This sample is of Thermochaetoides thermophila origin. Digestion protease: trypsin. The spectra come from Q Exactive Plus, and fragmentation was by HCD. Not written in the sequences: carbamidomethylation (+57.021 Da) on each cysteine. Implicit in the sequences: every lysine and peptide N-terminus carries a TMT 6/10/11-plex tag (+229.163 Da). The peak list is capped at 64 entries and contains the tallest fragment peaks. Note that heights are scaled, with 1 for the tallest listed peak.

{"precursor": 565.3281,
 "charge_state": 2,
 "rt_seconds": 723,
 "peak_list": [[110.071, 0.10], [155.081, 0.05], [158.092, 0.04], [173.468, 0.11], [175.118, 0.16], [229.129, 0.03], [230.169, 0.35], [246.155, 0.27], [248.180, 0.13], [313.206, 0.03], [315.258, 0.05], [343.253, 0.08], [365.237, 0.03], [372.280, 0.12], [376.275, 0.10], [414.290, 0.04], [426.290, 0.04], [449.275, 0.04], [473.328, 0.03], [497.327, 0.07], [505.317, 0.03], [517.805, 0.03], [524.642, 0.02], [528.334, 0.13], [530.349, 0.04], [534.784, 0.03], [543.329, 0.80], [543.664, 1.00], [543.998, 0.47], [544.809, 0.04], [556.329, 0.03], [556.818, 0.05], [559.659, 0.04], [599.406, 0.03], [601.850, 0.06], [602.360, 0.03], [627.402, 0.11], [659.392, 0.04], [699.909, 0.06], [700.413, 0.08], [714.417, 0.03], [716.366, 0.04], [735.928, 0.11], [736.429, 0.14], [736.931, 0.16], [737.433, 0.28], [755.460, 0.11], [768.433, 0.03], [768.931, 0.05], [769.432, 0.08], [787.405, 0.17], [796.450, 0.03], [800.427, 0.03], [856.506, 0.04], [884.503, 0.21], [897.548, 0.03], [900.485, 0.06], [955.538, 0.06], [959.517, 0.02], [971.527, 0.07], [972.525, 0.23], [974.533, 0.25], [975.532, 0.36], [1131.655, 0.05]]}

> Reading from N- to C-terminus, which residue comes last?
Arginine, R.

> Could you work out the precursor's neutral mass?
1128.642 Da [(m/z − 1.00728) × 2].

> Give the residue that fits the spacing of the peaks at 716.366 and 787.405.
The distance between the peaks is 71.039, which fits the residue mass of alanine (A), 71.037.

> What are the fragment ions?
158.092  y(1)-NH3
175.118  y(1)
229.129  y(2)-NH3
230.169  cleaved tag
246.155  y(2)
315.258  a(1)
343.253  b(1)
414.290  b(2)
528.334  b(3)
556.329  p-H2O++
556.818  p-NH3++
599.406  a(4)
627.402  b(4)
716.366  y(6)
755.460  b(5)
787.405  y(7)
856.506  a(6)
884.503  b(6)
955.538  b(7)

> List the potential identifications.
{"IANVQEAR": "secure"}

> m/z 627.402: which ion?
What appears at m/z 627.402 is b(4), namely the first 4 residues (IANV), charge 1+.

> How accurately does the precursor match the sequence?
That is an error of -3.3 ppm, since the calculated m/z is 565.3300.

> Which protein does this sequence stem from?
Galactokinase (CTHT_0031320, G0S4K4, Chaetomium thermophilum), residues 95 to 102.